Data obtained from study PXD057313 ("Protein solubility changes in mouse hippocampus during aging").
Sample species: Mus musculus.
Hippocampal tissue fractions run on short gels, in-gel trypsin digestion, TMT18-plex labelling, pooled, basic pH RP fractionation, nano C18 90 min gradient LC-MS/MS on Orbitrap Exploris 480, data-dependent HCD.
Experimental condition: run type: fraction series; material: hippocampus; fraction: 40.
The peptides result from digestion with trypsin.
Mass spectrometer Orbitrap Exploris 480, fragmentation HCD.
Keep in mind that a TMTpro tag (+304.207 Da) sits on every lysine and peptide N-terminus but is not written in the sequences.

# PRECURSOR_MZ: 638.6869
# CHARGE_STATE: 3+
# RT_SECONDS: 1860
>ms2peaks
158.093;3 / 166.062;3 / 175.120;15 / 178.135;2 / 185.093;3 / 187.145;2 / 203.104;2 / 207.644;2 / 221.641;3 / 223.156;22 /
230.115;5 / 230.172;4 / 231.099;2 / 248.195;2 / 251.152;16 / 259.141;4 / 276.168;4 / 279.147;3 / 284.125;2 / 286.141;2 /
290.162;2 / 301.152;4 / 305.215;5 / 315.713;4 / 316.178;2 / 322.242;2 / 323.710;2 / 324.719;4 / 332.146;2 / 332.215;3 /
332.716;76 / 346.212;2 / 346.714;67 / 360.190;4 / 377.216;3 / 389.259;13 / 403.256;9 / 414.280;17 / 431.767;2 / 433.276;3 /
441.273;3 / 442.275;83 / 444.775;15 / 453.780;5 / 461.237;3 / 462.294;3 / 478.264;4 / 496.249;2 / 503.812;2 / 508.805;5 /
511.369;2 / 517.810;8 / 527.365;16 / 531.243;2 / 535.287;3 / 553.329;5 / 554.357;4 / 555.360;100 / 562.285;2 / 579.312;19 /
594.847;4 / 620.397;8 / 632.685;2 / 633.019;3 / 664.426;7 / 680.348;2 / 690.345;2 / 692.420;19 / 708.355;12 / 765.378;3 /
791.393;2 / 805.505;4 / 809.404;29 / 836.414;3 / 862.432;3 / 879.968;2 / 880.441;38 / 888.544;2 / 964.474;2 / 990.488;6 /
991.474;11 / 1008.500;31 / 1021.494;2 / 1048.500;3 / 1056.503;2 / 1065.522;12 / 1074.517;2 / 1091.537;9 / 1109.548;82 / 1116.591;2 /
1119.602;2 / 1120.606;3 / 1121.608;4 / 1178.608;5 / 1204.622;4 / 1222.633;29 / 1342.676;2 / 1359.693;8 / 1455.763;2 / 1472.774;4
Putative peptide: HIHITQATETTTTR
How sure: 0.99
Mods: only the fixed ones | Bonds covered: 13 of 13 | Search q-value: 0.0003 | Protein: Clathrin interactor 1 (Clint1, Q99KN9) | Residues: 269-282 | Protein's organism: Mus musculus | Precursor neutral mass: 1913.039 Da | Order not fixed by the main ion series: none
Annotation: 175.120 = y1; 276.168 = y2; 377.216 = y3; 478.264 = y4; 579.312 = y5; 290.162 = y5²⁺; 708.355 = y6; 809.404 = y7; 880.441 = y8; 1008.500 = y9; 1109.548 = y10; 1222.633 = y11; 1359.693 = y12; 680.348 = y12²⁺; 1472.774 = y13; 442.275 = b1; 221.641 = b1²⁺; 555.360 = b2; 692.420 = b3; 346.714 = b3²⁺; 805.505 = b4; 403.256 = b4²⁺; 453.780 = b5²⁺; 517.810 = b6²⁺; 553.329 = b7²⁺; 158.093 = y1-NH3; 259.141 = y2-NH3; 360.190 = y3-NH3; 461.237 = y4-NH3; 562.285 = y5-NH3; 690.345 = y6-H2O; 791.393 = y7-H2O; 862.432 = y8-H2O; 990.488 = y9-H2O; 991.474 = y9-NH3; 1091.537 = y10-H2O; 1204.622 = y11-H2O; 1342.676 = y12-NH3; 1455.763 = y13-NH3; 888.544 = b5-H2O; 444.775 = b5-H2O²⁺; 508.805 = b6-H2O²⁺; 594.847 = b8-H2O²⁺; 414.280 = a1; 527.365 = a2; 664.426 = a3; 632.685 = prec-H2O³⁺; 185.093 = int TT-H2O; 203.104 = int TT; 223.156 = int IH-CO; 230.115 = int TQ; 231.099 = int TE; 251.152 = int IH; 301.152 = int TQA; 332.146 = int TET; 305.215 = cleaved tag; 633.019 = prec-H2O³⁺ M+1